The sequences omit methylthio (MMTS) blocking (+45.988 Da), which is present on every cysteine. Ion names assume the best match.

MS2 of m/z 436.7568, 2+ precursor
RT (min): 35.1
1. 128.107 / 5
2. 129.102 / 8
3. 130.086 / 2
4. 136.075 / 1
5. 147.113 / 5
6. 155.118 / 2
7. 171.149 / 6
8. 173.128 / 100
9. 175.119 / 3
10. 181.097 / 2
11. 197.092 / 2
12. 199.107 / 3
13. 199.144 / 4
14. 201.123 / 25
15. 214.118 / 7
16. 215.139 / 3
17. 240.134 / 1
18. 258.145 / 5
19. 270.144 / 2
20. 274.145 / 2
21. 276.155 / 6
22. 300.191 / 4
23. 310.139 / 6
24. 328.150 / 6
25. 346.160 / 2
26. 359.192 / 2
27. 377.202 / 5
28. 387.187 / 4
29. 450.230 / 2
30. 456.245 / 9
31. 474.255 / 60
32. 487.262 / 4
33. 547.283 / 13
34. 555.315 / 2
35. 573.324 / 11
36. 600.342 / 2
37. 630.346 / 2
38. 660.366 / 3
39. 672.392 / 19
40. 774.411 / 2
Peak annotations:
- 147.113: y1 +K
- 276.155: y2 +E
- 377.202: y3 +T
- 474.255: y4 +P
- 573.324: y5 +V
- 672.392: y6 +V
- 201.123: b2 +TV
- 300.191: b3 +V
- 129.102: y1-H2O
- 130.086: y1-NH3
- 258.145: y2-H2O
- 359.192: y3-H2O
- 456.245: y4-H2O
- 555.315: y5-H2O
- 173.128: a2
- 171.149: int(VV-CO)
- 181.097: int(PT-H2O)
- 199.107: int(PT)
- 199.144: int(VV)
- 310.139: int(PTE-H2O)
- 328.150: int(PTE)
Suggested sequence: TVVVPTEK
Conf.: 99%
Runners-up: none
Formula: C39H69N9O13 | Monoisotopic mass: 871.5015 Da | Intensity explained: 83% | Cleavages seen: 6 of 7 | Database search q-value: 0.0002 | From protein: ATP citrate synthase (AXG93_4908s1150, A0A176WA76) | Protein positions: 149-156 | Order taken from the database: T1-V2

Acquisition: The sample was obtained from Marchantia polymorpha. Proteolysis: trypsin. Instrument: Orbitrap Exploris 480 (fragmentation by HCD).